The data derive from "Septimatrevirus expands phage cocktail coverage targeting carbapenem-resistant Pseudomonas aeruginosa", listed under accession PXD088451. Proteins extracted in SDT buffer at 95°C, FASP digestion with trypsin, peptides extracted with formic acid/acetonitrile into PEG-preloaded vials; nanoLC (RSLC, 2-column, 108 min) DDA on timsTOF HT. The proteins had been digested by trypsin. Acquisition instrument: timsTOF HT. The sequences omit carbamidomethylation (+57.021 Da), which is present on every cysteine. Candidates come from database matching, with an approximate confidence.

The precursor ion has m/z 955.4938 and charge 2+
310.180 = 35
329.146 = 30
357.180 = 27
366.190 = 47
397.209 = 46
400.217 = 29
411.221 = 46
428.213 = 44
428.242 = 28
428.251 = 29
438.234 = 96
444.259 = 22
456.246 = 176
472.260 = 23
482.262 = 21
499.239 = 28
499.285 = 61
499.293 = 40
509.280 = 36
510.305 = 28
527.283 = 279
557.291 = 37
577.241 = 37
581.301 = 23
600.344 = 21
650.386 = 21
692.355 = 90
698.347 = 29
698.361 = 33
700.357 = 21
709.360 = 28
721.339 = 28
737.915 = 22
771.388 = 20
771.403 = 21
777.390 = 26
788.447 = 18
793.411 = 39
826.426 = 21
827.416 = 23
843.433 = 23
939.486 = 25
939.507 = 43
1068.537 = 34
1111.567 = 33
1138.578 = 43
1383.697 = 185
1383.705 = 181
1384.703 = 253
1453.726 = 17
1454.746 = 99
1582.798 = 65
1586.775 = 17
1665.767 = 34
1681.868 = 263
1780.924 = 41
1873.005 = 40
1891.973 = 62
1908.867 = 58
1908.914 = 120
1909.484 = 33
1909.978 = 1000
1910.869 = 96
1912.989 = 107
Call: EVVGAAPFAELQGMLSYK
Match probability: 99%
Close rivals: none found
Precursor error: +3.9 ppm | Intensity explained: 64% | Bonds covered: 12 of 17 | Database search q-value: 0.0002 | Observed mass: 1908.973 Da
Peak labels: 1909.978 prec | 527.283 b6 | 1681.868 y16 | 1384.703 y12 isotope | 1383.697 y12 | 456.246 b5 | 1454.746 y13 | 438.234 b5-H2O | 692.355 y12++ | 1582.798 y15 | 499.285 a6 | 397.209 y3 | 428.213 internal-ELQG | 1780.924 y17 | 509.280 b6-H2O | 310.180 y2 | 1068.537 y9 | 698.361 y6 | 428.251 a5 | 939.486 y8 | 826.426 y7 | 771.403 b8